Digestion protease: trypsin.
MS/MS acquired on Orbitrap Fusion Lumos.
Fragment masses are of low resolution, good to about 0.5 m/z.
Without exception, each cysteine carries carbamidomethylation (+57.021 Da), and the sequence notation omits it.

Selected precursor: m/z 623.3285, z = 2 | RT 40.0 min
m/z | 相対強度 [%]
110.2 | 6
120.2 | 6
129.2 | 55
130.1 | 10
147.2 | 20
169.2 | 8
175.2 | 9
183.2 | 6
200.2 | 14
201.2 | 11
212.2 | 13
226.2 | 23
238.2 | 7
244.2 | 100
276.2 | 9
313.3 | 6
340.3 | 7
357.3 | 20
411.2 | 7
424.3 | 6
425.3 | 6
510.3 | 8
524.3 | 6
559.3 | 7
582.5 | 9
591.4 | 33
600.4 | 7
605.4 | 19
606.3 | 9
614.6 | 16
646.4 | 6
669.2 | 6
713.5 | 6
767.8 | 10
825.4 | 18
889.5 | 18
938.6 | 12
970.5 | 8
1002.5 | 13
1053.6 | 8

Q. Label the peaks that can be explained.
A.
y1 +K 147.2
y2 +P 244.2
y3 +I 357.3
y6 +GAD 600.4
y7 +L 713.5
y9 +QE 970.5
y10²⁺ +M[Oxidation] 559.3
b2 +KM[Oxidation] 276.2
b5 +QEL 646.4
b8 +GAD 889.5
b9 +I 1002.5
y1-H2O 129.2
y2-H2O 226.2
y3-NH3 340.3
y8-NH3 825.4
prec-H2O²⁺ 614.6

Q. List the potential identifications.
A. KM[Oxidation]QELGADIPK [99%]

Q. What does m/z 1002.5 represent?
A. The ion b9 gives the peak at m/z 1002.5; it corresponds to the first 9 residues (KMQELGADI), charge 1+.

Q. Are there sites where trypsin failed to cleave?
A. Yes, 1: after K1.

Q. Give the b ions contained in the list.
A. b2, b5, b8 and b9.

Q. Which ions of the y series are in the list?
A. y1, y2, y3, y6, y7, y9 and y10.